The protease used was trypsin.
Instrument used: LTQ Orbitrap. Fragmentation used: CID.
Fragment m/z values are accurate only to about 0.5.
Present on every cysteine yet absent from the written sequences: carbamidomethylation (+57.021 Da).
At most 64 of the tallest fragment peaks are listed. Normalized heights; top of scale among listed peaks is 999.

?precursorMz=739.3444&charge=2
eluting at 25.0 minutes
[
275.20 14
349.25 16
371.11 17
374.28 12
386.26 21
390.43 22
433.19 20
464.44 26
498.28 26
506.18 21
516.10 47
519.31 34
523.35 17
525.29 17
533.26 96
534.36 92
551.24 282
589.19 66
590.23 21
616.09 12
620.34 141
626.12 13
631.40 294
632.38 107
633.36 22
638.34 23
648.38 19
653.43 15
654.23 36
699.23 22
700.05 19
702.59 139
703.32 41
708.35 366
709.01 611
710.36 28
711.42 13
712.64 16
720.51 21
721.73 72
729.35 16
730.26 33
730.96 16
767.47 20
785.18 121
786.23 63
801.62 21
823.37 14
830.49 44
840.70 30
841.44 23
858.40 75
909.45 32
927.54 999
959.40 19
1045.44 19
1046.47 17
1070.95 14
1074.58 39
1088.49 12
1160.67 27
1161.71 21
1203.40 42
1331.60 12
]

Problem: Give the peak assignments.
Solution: 275.20 is y2, 386.26 is b4-H2O, 390.43 is y3, 464.44 is y8 2+, 519.31 is y4, 533.26 is b5-H2O, 551.24 is b5, 620.34 is y5, 631.40 is b6-NH3, 632.38 is b6-NH3 isotope, 638.34 is y11 2+, 830.49 is y7, 841.44 is b8-NH3, 858.40 is b8, 909.45 is y8-H2O, 927.54 is y8, 1074.58 is y9, 1088.49 is b10, 1331.60 is b12

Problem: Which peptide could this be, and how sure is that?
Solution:
- SDSNFPPLTEDQK (prob. 99%)

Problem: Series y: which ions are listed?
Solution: y2, y3, y4, y5, y7, y8, y9 and y11.